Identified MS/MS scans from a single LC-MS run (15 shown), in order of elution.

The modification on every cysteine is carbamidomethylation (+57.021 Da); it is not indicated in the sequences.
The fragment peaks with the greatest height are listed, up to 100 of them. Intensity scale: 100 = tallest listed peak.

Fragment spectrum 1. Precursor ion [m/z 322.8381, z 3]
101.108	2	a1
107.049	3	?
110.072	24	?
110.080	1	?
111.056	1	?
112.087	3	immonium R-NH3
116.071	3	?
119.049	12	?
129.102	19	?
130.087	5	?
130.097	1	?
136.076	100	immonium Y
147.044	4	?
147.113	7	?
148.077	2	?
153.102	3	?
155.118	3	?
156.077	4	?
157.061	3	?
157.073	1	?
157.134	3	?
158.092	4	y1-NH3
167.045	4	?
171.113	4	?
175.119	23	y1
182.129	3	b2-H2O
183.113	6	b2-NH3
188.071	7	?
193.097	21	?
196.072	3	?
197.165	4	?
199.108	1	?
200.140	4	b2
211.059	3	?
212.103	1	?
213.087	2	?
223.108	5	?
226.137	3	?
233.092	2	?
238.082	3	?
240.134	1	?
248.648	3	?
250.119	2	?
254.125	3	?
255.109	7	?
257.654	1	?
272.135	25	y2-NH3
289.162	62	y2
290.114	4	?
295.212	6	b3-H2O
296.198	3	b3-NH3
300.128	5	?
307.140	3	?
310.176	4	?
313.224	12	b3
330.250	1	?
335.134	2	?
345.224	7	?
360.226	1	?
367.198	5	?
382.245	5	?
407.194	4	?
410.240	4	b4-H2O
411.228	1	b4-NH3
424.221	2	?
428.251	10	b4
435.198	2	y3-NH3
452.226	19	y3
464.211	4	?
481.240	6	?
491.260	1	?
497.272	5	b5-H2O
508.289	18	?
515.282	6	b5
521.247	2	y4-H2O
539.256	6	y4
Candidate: KALDSYNR
Match confidence: confident
Modified residues: none

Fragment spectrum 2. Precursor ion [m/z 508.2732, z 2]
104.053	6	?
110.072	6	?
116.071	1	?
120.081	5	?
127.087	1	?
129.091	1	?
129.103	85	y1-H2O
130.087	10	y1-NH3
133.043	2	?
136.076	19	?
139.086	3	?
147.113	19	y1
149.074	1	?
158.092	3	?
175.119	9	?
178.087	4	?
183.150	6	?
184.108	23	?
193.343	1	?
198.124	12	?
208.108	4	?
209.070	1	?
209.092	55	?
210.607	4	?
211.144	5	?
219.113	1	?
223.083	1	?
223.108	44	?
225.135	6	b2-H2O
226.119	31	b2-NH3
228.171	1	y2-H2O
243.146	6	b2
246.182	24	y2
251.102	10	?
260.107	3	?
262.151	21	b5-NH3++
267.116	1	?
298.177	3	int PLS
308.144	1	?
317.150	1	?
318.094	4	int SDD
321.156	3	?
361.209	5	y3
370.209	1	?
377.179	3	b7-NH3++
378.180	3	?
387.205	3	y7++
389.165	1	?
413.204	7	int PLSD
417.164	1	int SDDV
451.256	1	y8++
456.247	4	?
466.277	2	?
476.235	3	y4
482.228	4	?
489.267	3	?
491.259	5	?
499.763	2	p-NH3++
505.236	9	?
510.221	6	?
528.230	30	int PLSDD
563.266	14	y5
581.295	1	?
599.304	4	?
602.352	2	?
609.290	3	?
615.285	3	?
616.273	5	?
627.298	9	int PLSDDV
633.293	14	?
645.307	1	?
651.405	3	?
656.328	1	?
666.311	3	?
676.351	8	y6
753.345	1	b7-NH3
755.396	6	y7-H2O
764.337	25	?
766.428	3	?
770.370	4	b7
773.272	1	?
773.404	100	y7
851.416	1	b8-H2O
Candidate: NKPLSDDVK
Match confidence: confident
Modified residues: none

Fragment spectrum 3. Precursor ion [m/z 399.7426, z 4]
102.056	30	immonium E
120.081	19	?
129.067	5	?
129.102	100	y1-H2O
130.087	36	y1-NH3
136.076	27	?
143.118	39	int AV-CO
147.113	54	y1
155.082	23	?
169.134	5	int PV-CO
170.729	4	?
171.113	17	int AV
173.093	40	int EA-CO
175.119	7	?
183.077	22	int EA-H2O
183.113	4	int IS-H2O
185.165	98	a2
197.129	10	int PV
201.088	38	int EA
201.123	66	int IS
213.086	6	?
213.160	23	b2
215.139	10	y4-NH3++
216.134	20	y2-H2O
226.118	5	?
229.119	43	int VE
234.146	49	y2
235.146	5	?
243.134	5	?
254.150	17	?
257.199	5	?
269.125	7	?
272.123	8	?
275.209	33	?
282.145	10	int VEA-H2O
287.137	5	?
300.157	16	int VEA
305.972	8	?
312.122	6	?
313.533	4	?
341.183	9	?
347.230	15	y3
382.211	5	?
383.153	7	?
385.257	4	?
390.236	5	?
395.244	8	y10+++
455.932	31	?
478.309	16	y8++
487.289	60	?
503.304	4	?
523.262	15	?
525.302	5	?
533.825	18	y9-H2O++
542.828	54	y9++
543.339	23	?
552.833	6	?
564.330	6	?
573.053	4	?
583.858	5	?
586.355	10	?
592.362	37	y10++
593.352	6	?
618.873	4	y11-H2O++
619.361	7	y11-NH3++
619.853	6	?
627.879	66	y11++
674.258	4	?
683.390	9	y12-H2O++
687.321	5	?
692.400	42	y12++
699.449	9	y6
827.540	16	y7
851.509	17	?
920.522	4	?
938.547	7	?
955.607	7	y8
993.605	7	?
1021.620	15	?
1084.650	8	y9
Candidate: IVEAVEQKRPVISK
Match confidence: confident
Modified residues: none

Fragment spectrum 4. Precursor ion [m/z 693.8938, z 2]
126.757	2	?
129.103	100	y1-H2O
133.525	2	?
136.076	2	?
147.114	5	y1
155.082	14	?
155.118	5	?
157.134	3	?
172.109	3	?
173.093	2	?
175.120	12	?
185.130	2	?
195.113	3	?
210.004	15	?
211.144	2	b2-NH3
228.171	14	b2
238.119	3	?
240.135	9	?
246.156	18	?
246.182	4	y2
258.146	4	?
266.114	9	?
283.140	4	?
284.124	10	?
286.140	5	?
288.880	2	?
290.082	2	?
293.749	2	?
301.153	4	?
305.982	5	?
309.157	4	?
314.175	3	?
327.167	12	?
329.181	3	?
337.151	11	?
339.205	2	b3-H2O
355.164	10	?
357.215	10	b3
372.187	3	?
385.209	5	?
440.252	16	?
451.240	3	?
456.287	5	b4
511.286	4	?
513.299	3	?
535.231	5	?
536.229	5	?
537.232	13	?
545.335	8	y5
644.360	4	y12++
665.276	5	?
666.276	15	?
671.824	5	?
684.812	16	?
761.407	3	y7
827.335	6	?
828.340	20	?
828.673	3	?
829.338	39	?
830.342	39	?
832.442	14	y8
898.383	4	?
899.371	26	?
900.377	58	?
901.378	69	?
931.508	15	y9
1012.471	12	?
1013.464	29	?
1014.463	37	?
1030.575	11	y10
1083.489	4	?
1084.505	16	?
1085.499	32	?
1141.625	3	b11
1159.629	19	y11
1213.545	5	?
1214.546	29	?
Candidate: VKEVVATDGEIVK
Match confidence: probable
Modified residues: none

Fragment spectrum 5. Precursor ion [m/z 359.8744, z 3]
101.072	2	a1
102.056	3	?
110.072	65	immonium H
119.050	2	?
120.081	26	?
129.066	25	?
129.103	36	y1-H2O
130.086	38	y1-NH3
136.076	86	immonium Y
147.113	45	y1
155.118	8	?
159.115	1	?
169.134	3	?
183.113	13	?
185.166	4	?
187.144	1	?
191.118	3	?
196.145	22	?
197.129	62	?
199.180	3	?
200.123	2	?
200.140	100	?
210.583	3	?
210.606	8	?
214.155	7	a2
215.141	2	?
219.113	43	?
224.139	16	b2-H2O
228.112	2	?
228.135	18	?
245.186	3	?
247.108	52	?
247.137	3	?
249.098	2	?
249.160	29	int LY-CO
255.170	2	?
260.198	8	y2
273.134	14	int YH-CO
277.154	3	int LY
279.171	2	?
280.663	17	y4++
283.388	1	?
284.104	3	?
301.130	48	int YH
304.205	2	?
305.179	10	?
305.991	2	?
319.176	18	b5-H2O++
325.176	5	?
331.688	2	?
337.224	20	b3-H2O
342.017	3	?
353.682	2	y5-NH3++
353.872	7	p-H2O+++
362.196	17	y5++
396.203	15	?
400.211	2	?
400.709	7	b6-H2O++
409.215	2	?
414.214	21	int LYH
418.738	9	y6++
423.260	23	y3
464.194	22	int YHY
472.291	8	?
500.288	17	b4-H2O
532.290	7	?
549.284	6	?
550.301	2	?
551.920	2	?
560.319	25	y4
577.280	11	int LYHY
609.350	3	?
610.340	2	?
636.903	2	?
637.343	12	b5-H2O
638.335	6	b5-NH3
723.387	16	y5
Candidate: QILYHYIK
Match confidence: confident
Modified residues: none

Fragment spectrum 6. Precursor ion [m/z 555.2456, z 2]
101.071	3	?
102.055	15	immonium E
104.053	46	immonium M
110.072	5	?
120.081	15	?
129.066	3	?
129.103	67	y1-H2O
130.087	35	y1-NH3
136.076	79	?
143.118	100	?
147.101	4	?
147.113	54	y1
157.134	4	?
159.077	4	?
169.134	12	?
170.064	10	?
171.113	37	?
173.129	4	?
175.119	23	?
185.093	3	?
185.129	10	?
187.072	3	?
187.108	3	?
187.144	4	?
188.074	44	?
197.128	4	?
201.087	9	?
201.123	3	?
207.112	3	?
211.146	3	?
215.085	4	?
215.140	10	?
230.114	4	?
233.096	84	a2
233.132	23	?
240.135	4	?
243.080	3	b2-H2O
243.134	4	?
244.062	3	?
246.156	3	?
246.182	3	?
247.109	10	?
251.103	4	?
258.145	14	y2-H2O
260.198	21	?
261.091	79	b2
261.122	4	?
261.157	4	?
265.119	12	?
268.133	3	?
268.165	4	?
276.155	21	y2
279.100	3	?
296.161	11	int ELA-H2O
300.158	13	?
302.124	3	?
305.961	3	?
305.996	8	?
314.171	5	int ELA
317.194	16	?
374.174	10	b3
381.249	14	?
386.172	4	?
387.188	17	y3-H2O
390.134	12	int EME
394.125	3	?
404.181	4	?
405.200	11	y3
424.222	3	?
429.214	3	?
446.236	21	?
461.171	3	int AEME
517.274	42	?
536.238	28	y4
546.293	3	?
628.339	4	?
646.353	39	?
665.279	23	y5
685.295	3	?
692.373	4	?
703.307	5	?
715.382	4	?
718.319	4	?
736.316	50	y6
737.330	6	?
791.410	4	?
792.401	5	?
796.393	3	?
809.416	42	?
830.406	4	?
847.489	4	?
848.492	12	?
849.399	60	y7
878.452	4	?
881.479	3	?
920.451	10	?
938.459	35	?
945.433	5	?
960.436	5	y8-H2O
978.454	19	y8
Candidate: MELAEMEEK
Match confidence: confident
Modified residues: none

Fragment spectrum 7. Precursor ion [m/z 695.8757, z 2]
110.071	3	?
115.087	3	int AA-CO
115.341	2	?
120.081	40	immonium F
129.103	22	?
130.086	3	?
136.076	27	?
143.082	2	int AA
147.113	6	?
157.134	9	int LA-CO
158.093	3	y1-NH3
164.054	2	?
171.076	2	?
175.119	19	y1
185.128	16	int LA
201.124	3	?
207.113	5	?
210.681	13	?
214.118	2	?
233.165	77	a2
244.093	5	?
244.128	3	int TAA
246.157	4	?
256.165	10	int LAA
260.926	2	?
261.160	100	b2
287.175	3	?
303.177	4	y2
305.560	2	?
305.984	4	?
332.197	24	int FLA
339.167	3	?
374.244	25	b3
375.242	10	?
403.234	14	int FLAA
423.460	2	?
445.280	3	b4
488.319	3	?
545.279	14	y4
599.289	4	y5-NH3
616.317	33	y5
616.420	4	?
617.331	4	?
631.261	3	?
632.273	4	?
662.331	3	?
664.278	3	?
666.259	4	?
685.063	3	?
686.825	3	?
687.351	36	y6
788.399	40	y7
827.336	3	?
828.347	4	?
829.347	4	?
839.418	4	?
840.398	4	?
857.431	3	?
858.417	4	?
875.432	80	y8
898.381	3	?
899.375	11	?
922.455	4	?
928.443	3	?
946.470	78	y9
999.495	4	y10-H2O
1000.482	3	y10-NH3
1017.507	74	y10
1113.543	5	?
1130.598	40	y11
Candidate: IFLAASTAANQQR
Match confidence: confident
Modified residues: none

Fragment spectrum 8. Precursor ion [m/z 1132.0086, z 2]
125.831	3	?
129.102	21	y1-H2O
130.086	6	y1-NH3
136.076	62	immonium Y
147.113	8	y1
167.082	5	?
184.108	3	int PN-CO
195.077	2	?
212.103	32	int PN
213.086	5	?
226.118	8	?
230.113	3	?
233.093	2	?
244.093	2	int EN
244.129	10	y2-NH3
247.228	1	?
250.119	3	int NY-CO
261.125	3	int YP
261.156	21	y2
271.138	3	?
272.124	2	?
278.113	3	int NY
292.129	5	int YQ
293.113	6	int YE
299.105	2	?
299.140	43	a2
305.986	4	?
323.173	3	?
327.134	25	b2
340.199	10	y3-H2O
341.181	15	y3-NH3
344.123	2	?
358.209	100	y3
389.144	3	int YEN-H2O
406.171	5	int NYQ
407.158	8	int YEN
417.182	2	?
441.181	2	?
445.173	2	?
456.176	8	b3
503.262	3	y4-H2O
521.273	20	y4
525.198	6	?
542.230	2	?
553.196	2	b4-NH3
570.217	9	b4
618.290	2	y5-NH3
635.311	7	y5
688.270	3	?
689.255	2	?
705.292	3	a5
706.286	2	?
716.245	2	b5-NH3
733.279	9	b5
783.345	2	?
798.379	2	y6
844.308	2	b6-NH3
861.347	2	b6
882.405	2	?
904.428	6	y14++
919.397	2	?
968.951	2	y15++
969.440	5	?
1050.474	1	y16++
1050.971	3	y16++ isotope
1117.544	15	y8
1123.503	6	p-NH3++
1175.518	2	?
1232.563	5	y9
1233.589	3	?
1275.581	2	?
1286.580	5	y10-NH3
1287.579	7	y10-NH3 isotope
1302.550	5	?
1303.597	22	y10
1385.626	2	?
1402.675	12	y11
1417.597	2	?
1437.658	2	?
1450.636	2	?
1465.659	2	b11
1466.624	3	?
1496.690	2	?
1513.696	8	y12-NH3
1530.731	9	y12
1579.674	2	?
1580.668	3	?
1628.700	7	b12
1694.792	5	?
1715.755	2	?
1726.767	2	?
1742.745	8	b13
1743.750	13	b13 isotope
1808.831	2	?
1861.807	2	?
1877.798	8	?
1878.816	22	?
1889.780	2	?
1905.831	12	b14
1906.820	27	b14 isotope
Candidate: YYENYQVADRYYNYPNK
Match confidence: confident
Modified residues: none

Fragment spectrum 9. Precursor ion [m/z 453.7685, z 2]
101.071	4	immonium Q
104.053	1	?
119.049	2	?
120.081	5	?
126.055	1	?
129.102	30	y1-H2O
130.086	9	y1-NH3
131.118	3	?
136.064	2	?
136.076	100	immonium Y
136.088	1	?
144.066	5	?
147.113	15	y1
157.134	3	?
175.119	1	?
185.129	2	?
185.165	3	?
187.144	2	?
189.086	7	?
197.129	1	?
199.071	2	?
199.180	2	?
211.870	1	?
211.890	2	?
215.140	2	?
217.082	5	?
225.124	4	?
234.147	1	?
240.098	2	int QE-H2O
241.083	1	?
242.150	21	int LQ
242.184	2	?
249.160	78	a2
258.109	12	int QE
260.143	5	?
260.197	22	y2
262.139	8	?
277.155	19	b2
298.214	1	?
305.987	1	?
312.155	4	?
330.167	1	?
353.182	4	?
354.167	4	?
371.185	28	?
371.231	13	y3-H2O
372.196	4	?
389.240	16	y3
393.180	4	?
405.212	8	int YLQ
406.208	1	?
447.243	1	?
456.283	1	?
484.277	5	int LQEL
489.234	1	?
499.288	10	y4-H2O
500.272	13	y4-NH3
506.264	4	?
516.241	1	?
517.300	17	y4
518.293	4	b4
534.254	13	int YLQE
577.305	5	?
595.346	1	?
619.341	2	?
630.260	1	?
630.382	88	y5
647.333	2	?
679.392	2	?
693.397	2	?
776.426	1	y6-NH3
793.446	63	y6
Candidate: IYLQELK
Match confidence: confident
Modified residues: none

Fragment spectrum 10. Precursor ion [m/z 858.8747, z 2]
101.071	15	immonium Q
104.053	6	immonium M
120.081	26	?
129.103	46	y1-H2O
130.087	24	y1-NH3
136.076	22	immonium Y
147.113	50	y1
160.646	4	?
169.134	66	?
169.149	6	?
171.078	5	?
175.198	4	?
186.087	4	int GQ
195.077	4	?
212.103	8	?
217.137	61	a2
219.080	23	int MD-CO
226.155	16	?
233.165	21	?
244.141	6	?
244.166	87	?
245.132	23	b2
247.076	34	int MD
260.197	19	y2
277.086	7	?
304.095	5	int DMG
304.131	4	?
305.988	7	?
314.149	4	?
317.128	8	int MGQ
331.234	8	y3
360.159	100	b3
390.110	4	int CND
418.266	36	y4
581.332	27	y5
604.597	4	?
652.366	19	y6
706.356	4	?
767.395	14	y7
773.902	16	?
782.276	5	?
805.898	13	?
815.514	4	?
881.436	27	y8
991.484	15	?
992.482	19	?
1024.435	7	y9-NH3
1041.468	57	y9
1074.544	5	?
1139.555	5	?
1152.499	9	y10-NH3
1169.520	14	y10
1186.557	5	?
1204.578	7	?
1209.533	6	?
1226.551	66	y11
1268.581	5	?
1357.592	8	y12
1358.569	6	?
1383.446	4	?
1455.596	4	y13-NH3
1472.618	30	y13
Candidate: LMDMGQCNDAYSAIK
Match confidence: confident
Modified residues: only the fixed ones

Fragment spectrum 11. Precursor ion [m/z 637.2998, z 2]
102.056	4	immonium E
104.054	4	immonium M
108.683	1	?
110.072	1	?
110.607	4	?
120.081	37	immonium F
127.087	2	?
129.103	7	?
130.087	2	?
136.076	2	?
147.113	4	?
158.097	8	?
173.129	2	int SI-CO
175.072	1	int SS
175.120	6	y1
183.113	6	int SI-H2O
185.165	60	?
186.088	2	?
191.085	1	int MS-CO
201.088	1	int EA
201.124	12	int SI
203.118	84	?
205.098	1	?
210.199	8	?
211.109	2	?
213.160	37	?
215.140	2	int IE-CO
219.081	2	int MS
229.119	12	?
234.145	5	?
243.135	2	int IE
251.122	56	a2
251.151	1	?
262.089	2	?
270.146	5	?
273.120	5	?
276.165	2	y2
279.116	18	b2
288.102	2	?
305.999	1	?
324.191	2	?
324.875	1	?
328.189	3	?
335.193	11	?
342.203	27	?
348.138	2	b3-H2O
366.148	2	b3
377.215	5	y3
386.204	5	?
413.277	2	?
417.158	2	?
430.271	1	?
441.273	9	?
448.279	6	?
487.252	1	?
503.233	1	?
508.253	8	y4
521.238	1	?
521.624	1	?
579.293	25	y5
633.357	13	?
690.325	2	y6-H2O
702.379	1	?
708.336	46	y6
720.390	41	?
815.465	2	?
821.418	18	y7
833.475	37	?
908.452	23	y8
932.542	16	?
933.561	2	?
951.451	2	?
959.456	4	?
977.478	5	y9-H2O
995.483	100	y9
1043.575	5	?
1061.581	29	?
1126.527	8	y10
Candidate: FMSSIEAMTTR
Match confidence: confident
Modified residues: none
Further peaks fit a co-eluting peptide: LVEVISGQLTSK, 2+, precursor 637.37. Ions: y1 147.113, b2 213.160, y2 234.145, y3 335.193, b3 342.203, b4 441.273, y4 448.279, y6 633.357, y7 720.390, y8 833.475, y9 932.542, y10 1061.581

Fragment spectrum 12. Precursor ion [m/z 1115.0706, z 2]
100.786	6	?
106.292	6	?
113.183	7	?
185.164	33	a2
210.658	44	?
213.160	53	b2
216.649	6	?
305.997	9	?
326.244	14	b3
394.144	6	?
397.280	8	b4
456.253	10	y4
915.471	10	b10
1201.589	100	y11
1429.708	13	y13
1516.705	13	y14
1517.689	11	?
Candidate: IVIATGGTSDIPVADEAYHTAK
Match confidence: probable
Modified residues: none

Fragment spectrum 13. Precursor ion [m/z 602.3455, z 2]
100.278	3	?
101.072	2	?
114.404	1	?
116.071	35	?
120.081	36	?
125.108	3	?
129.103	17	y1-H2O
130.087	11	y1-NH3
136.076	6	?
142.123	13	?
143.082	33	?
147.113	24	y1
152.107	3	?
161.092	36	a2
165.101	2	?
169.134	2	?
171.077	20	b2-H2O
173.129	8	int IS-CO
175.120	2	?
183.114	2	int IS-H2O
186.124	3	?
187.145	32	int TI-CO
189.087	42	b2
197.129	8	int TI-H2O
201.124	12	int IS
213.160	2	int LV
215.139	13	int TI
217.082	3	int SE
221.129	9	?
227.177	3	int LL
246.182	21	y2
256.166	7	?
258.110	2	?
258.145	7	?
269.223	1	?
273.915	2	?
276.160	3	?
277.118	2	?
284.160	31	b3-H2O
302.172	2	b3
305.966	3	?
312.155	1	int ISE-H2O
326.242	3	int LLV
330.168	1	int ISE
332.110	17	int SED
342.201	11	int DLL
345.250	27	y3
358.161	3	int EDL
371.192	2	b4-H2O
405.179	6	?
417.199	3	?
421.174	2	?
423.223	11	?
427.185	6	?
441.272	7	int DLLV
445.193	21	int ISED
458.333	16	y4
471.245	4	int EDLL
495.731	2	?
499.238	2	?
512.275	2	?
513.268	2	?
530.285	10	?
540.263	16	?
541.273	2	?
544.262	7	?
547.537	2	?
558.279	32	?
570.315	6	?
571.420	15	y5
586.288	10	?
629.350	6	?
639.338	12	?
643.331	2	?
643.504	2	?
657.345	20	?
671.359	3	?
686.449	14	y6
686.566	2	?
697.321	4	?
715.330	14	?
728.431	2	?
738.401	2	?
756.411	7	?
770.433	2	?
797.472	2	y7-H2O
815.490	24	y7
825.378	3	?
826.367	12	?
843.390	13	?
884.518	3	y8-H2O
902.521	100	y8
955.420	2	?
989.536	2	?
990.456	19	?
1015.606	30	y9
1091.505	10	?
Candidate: STISEDLLVVK
Match confidence: confident
Modified residues: none

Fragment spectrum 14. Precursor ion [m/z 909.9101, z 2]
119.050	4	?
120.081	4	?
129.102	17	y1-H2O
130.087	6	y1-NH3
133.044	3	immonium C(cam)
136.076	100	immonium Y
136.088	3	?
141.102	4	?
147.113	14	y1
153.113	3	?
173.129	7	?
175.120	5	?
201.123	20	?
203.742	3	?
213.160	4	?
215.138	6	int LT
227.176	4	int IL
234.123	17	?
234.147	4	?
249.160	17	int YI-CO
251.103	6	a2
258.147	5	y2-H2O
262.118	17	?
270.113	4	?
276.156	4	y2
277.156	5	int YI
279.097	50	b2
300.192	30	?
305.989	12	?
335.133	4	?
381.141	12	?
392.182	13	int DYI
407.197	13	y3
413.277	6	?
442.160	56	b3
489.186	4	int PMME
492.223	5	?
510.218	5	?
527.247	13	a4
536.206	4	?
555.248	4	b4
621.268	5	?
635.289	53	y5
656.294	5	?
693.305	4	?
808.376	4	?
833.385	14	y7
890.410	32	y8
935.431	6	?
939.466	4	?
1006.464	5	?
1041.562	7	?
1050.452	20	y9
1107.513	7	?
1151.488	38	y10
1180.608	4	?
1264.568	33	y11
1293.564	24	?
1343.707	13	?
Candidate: YDYILTCGPTPMMEK
Match confidence: confident
Modified residues: only the fixed ones
Further peaks fit a co-eluting peptide: SLVLLGETASNIENCAK, 2+, precursor 909.96. Ions: b2 201.123, b3 300.192, b4 413.277, y4 492.223, y5 621.268, y8 935.431, y9 1006.464, y10 1107.513

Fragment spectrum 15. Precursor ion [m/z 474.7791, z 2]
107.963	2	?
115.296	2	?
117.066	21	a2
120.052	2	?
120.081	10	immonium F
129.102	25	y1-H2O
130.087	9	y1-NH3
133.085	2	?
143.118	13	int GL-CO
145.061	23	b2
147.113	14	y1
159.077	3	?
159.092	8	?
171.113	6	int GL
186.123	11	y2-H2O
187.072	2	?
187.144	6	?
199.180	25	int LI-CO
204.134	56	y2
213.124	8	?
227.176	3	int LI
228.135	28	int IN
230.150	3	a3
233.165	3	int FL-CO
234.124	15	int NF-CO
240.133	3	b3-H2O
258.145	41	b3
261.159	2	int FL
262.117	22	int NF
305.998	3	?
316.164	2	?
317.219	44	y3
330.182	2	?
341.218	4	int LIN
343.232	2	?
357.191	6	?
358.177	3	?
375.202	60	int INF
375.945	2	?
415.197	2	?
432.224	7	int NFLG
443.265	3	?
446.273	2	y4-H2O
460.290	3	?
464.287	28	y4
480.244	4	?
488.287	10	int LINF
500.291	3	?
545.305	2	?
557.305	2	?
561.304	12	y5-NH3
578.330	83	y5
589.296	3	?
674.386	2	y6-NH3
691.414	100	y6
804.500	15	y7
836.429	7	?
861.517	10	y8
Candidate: SGLINFLGK
Match confidence: confident
Modified residues: none

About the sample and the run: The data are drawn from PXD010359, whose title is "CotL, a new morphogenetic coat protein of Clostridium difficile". Organism(s): Clostridioides difficile 630. Recorded for this sample: strain: 630; material: spores; extract: total spore proteins, urea 8 M. Protein digestion was performed with trypsin. Which instrument and fragmentation? Q Exactive HF and HCD.